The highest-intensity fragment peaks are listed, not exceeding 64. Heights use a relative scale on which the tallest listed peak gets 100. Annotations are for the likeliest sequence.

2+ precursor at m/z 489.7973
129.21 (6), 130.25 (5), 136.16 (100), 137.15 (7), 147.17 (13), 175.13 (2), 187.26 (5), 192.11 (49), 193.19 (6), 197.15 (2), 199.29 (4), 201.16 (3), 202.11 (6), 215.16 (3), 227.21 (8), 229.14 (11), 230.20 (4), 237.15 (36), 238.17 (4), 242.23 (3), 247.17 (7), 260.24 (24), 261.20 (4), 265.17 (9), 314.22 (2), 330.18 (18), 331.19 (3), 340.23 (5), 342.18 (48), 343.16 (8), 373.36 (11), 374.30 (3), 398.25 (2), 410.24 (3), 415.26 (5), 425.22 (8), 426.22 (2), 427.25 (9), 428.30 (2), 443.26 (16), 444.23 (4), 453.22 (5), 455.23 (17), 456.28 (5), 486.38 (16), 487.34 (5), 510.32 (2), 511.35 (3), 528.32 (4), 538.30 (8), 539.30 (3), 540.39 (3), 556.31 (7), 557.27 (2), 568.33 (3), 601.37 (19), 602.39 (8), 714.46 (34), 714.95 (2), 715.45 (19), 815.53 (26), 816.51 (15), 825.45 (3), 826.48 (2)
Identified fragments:
129.21  y1-H2O
147.17  y1
237.15  a2
242.23  y2-H2O
247.17  b2-H2O
260.24  y2
265.17  b2
373.36  y3
374.30  y3 isotope
486.38  y4
487.34  y4 isotope
601.37  y5
602.39  y5 isotope
714.46  y6
815.53  y7
816.51  y7 isotope
Match: YTLDLLLK
Posterior probability: 0.99
Next best: none close
Mods: none
Chemical formula: C47H79N9O13
Monoisotopic mass: 977.5797 Da
Matched intensity: 34%
Source protein: Delta-aminolevulinic acid dehydratase (Tery_4608, Q10VZ2)
Protein positions: 63-70
Measured neutral mass: 977.580 Da
Residues the ladder does not order: none

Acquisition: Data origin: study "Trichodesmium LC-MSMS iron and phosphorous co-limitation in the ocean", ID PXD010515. Organism(s): Trichodesmium erythraeum IMS101. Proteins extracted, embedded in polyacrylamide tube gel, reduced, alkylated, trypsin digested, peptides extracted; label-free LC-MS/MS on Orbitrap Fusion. Sample conditions: strain: IMS101. Protease: trypsin. Data were collected on Orbitrap Fusion. Fragment tolerance: 0.5 m/z.